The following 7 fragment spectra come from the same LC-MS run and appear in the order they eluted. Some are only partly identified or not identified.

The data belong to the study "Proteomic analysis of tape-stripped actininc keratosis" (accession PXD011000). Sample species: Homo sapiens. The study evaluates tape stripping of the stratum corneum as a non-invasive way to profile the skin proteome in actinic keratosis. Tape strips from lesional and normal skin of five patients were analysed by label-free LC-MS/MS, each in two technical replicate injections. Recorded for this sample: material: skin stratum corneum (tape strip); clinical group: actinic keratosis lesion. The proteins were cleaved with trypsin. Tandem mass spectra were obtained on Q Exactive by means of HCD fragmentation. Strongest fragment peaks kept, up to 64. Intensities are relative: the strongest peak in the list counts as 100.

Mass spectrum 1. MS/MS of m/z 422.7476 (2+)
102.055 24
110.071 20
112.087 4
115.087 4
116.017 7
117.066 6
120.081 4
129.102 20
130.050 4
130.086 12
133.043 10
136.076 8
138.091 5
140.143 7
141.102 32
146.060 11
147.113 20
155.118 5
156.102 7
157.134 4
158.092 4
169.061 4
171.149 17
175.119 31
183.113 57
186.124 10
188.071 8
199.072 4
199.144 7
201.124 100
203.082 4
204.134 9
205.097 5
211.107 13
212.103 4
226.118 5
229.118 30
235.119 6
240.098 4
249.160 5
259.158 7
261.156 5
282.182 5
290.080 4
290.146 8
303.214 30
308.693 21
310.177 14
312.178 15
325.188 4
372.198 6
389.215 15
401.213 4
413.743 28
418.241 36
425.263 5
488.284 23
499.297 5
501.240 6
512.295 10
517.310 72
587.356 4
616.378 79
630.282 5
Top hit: EVVVDRK
Confidence in the match: confident
Formula: C36H65N11O12; Monoisotopic mass: 843.4814 Da; Protein's organism: Homo sapiens
Peak assignments:
mz,ion
102.055,a1
112.087,imm(R-NH3)
129.102,y1-H2O
130.086,y1-NH3
147.113,y1
171.149,VV-CO internal
199.144,VV internal
201.124,a2
211.107,b2-H2O
229.118,b2
259.158,y4²⁺
303.214,y2
308.693,y5²⁺
310.177,b3-H2O
401.213,y3-NH3
413.743,precursor-H2O²⁺
418.241,y3
499.297,y4-H2O
517.310,y4
616.378,y5

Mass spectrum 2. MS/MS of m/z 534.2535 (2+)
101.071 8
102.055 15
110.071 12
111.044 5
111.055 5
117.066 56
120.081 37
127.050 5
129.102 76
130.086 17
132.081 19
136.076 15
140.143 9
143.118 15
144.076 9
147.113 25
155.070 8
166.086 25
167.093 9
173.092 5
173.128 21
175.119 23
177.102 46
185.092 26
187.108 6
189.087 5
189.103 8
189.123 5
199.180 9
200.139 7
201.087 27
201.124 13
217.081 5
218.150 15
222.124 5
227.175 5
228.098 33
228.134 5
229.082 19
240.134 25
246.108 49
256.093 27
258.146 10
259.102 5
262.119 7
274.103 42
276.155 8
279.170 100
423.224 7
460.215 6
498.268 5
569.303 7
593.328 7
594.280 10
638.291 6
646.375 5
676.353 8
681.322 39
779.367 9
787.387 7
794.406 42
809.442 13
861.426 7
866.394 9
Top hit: [Carbamidomethyl]-SELSGNFEK
Confidence in the match: tentative
Competing matches: SE[Carbamidomethyl]LSGNFEK [doubtful]
Peak assignments (first sequence):
mz,ion
102.055,imm(E)
117.066,a1
120.081,imm(F)
129.102,y1-H2O
130.086,y1-NH3
147.113,y1
246.108,a2
256.093,b2-H2O
258.146,y2-H2O
259.102,SGN internal
274.103,b2
276.155,y2
423.224,y3
594.280,y5
681.322,y6
794.406,y7

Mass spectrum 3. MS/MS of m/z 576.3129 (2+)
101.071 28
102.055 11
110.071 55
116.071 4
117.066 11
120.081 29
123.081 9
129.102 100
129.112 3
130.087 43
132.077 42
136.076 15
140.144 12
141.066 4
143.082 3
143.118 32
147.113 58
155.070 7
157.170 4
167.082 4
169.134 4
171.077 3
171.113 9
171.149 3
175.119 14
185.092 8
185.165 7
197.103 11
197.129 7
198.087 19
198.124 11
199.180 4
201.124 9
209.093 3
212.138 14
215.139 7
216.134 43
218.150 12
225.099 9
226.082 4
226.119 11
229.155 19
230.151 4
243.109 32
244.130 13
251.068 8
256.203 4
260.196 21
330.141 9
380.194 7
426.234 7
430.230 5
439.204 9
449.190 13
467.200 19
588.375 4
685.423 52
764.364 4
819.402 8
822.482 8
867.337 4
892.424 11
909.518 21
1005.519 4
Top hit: [Carbamidomethyl]-GQSHPSLQLK
Confidence in the match: tentative
Peak assignments:
mz,ion
101.071,imm(Q)
110.071,imm(H)
129.102,y1-H2O
130.087,y1-NH3
147.113,y1
225.099,b2-H2O
226.082,b2-NH3
243.109,b2
260.196,y2
330.141,b3
426.234,PSLQ internal
439.204,a4
449.190,b4-H2O
467.200,b4
588.375,y5
685.423,y6
764.364,b7
822.482,y7
892.424,b8
909.518,y8
1005.519,b9

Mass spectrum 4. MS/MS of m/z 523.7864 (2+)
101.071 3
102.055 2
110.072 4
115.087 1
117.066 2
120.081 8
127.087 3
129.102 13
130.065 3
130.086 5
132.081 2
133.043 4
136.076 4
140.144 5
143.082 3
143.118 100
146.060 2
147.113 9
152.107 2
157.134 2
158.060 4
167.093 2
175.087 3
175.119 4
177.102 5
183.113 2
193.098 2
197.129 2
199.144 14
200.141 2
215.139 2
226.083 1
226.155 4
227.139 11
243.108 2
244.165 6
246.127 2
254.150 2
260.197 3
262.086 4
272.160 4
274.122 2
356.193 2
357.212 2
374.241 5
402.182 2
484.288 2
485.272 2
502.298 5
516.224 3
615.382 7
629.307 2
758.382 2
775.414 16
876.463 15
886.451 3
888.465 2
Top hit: [Carbamidomethyl]-LTC[Carbamidomethyl]LQNLK
Confidence in the match: fairly confident
Formula: C44H79N13O14S; Monoisotopic mass: 1045.5590 Da; Protein's organism: Homo sapiens
Peak assignments:
mz,ion
101.071,imm(Q)
129.102,y1-H2O
130.086,y1-NH3
133.043,imm(C(cam))
143.118,a1
147.113,y1
243.108,QN internal
244.165,a2
246.127,C[Carbamidomethyl]L-CO internal
254.150,b2-H2O
260.197,y2
262.086,TC[Carbamidomethyl] internal
272.160,b2
274.122,C[Carbamidomethyl]L internal
356.193,LQN internal
357.212,y3-NH3
374.241,y3
402.182,C[Carbamidomethyl]LQ internal
484.288,y4-H2O
485.272,y4-NH3
502.298,y4
516.224,C[Carbamidomethyl]LQN internal
615.382,y5
758.382,y6-NH3
775.414,y6
876.463,y7

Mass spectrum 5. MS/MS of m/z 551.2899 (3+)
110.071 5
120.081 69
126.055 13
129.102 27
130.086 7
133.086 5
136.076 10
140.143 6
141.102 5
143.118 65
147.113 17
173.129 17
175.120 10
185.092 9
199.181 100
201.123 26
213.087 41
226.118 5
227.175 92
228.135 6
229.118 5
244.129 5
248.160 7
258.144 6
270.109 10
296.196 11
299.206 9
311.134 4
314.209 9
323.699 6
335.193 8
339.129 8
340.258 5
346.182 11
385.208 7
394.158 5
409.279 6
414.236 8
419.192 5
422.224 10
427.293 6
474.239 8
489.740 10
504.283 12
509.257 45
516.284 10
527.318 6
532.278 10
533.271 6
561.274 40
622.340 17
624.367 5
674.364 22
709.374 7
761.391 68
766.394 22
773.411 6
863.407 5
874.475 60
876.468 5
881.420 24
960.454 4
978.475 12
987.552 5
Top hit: [Carbamidomethyl]-IKDLFPDGSISSSTK
Confidence in the match: leaning
Peak assignments:
mz,ion
120.081,imm(F)
129.102,y1-H2O
130.086,y1-NH3
141.102,b2-H2O²⁺
143.118,a1
147.113,y1
248.160,y2
258.144,GSI internal
270.109,PDG internal
299.206,b2
335.193,y3
346.182,y7-H2O²⁺
414.236,b3
422.224,y4
489.740,y10²⁺
504.283,KDLF internal
509.257,y5
527.318,b4
622.340,y6
709.374,y7
766.394,y8
863.407,y9-H2O
881.420,y9
960.454,y10-H2O
978.475,y10

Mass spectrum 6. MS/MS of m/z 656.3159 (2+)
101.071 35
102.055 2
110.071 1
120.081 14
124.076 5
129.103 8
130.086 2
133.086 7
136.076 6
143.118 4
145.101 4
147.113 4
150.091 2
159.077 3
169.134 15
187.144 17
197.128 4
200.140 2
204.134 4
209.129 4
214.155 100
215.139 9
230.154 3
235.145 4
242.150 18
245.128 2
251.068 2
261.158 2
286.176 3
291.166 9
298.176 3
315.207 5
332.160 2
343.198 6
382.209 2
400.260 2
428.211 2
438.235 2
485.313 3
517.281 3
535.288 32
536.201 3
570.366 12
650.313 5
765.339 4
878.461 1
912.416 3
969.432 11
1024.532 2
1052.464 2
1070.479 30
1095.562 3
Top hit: [Carbamidomethyl]-AITGFDDPFSGK
Confidence in the match: leaning
Peak assignments:
mz,ion
101.071,a1
120.081,imm(F)
129.103,y1-H2O
130.086,y1-NH3
147.113,y1
159.077,TG internal
187.144,IT-CO internal
197.128,IT-H2O internal
204.134,y2
214.155,a2
215.139,IT internal
242.150,b2
245.128,PF internal
291.166,y3
332.160,PFS internal
343.198,b3
382.209,b4-H2O
438.235,y4
517.281,y5-H2O
535.288,y5
650.313,y6
765.339,y7
912.416,y8
969.432,y9
1052.464,y10-H2O
1070.479,y10

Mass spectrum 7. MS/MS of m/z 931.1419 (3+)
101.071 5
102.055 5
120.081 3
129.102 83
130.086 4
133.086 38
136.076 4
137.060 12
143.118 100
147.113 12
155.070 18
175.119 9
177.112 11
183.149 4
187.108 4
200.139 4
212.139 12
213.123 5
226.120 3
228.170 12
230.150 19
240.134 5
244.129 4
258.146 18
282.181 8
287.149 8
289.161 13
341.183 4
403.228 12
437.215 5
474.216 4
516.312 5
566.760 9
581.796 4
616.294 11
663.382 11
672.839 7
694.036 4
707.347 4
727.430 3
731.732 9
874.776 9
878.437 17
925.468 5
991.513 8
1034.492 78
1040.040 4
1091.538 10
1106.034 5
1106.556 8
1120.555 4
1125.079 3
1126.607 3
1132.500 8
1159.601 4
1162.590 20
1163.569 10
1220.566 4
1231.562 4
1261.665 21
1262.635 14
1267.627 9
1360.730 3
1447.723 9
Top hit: [Carbamidomethyl]-ISTDKETNEGVLSVVKPLNYEENR
Confidence in the match: doubtful
Peak assignments:
mz,ion
102.055,imm(E)
136.076,imm(Y)
143.118,a1
175.119,y1
187.108,SV internal
228.170,VK internal
230.150,a2
240.134,b2-H2O
244.129,DK internal
258.146,b2
289.161,y2
341.183,b3-H2O
474.216,b4
566.760,b10²⁺
581.796,y9²⁺
616.294,b11²⁺
672.839,b12²⁺
707.347,b13-H2O²⁺
925.468,precursor-NH3³⁺
1034.492,y8
1132.500,b10
1159.601,y20²⁺
1162.590,y9
1231.562,b11
1261.665,y10
1267.627,y22²⁺
1360.730,y11